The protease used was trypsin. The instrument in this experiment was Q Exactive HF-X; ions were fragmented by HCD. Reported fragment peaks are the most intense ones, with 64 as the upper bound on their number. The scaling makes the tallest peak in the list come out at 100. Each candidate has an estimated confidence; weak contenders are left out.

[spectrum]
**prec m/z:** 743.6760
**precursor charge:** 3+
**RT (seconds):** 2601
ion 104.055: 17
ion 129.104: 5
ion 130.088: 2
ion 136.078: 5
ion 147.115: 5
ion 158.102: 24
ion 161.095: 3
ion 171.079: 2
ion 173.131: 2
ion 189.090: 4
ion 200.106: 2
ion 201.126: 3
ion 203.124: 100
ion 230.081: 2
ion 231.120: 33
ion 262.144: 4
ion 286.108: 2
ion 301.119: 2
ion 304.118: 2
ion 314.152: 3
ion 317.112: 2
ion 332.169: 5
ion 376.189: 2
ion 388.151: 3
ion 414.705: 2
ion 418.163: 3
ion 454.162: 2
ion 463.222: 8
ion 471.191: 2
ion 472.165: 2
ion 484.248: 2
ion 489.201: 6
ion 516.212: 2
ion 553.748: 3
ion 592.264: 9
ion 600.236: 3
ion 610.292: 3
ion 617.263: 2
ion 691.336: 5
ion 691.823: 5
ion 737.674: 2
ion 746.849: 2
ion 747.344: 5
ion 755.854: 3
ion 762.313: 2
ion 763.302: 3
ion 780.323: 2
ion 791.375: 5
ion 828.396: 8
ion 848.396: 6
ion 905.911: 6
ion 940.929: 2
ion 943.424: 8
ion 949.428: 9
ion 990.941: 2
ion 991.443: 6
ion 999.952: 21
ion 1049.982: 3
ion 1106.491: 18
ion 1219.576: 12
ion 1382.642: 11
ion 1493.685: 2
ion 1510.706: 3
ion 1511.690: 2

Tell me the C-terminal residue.
K, lysine.

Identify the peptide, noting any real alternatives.
MVTSDNAQYIYDHVESNDK
P(correct): 99%

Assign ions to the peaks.
* 203.124 = a2
* 231.120 = b2
* 999.952 = y17²⁺
* 1106.491 = y9
* 104.055 = immonium M
* 1219.576 = y10
* 1382.642 = y11
* 592.264 = y5
* 949.428 = y16²⁺
* 463.222 = y4
* 828.396 = y7
* 943.424 = y8
* 848.396 = y14²⁺
* 905.911 = y15²⁺
* 991.443 = y17-NH3²⁺
* 129.104 = y1-H2O
* 136.078 = immonium Y
* 332.169 = b3
* 747.344 = y12-NH3²⁺
* 147.115 = y1
* 691.336 = y6
* 791.375 = y13²⁺
* 691.823 = y11²⁺
* 262.144 = y2
* 189.090 = int TS
* 201.126 = int VT
* 161.095 = int TS-CO
* 553.748 = y9²⁺
* 314.152 = int NAQ
* 388.151 = int SDNA
* 755.854 = y12²⁺
* 1510.706 = y12
* 418.163 = int TSDN
* 610.292 = y10²⁺
* 746.849 = y12-H2O²⁺
* 173.131 = int VT-CO
* 376.189 = y3
* 990.941 = y17-H2O²⁺
* 1493.685 = y12-NH3
* 737.674 = precursor-H2O³⁺
* 317.112 = int SDN
* 200.106 = int AQ
* 230.081 = int DN
* 286.108 = int TSD-H2O
* 301.119 = int DNA
* 130.088 = y1-NH3
* 171.079 = int TS-H2O
* 304.118 = int TSD
* 414.705 = y7²⁺

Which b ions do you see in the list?
b2 and b3.

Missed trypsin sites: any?
Zero.

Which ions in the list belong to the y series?
y1, y2, y3, y4, y5, y6, y7, y8, y9, y10, y11, y12, y13, y14, y15, y16 and y17.

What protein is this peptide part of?
Carboxylesterase (CNY62_07980, A0A1D2LWU7, Brochothrix thermosphacta), residues 194 to 212; the same sequence is also encoded elsewhere (other genes: 1).